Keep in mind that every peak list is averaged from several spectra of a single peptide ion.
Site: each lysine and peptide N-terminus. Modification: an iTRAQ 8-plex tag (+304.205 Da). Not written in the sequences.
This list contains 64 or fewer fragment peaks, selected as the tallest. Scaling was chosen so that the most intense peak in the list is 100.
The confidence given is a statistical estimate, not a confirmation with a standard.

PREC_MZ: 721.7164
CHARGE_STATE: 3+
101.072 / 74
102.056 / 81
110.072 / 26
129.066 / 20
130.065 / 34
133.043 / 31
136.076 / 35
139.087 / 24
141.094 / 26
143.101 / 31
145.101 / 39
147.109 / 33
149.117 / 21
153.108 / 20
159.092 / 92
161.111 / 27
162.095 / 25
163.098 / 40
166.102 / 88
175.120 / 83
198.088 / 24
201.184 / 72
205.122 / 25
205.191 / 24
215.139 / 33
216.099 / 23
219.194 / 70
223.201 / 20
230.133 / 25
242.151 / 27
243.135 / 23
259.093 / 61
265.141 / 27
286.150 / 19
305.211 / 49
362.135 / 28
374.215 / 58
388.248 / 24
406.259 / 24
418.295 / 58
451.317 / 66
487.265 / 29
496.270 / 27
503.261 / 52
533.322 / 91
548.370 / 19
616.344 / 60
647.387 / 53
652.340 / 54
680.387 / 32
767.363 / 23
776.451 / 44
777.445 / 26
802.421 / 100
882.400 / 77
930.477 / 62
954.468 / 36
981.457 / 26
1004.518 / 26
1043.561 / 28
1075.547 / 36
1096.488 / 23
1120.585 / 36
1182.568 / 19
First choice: TQLENTEIQWLEAQR
Confidence in the match: very strong, 99%
Other possibilities: none close
Bond coverage: 10 of 14; Organism: Escherichia coli
Fragment ions: {"imm Q": 101.072, "imm E": 102.056, "imm W": 159.092, "y(1)": 175.120, "y(4)-H2O^2+": 243.135, "y(2)-NH3": 286.150, "intact tag": 305.211, "y(3)": 374.215, "b(1)": 406.259, "y(4)": 503.261, "y(5)": 616.344, "b(3)": 647.387, "b(4)": 776.451, "b(4) isotope": 777.445, "y(6)": 802.421, "y(7)": 930.477, "y(8)": 1043.561, "b(7)": 1120.585}

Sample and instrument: Source species: Escherichia coli. Fragmented using HCD.